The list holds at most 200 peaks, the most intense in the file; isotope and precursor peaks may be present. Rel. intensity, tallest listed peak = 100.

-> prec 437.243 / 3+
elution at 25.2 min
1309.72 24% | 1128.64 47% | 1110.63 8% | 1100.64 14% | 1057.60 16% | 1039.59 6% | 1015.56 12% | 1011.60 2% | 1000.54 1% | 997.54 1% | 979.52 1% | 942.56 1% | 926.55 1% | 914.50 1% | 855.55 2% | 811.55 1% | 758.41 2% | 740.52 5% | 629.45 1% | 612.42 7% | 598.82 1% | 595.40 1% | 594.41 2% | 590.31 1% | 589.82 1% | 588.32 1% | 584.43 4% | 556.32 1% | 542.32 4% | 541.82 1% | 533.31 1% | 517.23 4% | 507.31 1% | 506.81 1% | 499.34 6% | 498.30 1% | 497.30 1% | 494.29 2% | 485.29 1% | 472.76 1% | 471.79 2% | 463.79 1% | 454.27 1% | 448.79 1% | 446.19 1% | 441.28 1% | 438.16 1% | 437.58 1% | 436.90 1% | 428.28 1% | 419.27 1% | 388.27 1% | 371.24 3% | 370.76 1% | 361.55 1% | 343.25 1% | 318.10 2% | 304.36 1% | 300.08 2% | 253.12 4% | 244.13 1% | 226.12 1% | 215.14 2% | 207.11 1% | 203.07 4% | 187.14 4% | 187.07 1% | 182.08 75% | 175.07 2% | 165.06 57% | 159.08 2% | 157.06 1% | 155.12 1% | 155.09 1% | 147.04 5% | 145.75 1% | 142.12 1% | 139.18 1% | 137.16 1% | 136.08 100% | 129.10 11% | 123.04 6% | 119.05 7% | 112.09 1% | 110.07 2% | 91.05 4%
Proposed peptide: ITRKIKDSDAY (prob. 0.99)
Mods: none
Calculated monoisotopic mass: 1308.7038 Da
Explained intensity: 71%
Cleavages seen: 10 of 10
Species: Homo sapiens
Order not fixed by the main ion series: none
Annotation: 112.09 -> R-NH3 immonium, 136.08 -> Y immonium, 159.08 -> internal DA-CO, 175.07 -> internal DS-CO, 182.08 -> y1, 187.07 -> internal DA, 187.14 -> a2, 203.07 -> internal DS, 215.14 -> b2, 244.13 -> internal KD, 253.12 -> y2, 300.08 -> internal DSD-H2O, 318.10 -> internal DSD, 343.25 -> a3, 370.76 -> b6^2, 371.24 -> b3, 419.27 -> b7-H2O^2, 428.28 -> b7^2, 446.19 -> internal KDSD, 471.79 -> b8^2, 499.34 -> b4, 584.43 -> a5, 589.82 -> y10-H2O^2, 590.31 -> y10-NH3^2, 594.41 -> b5-H2O, 595.40 -> b5-NH3, 598.82 -> y10^2, 612.42 -> b5, 740.52 -> b6, 855.55 -> b7, 942.56 -> b8, 1039.59 -> b9-H2O, 1057.60 -> b9, 1100.64 -> a10, 1110.63 -> b10-H2O, 1128.64 -> b10, 1309.72 -> p

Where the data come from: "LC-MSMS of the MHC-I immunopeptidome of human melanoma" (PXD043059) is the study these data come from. The biological material was derived from Homo sapiens. Recorded for this sample: extract: MHC class I immunoprecipitated peptides. No protease was added before measurement. Note that the instrument was orbitrap.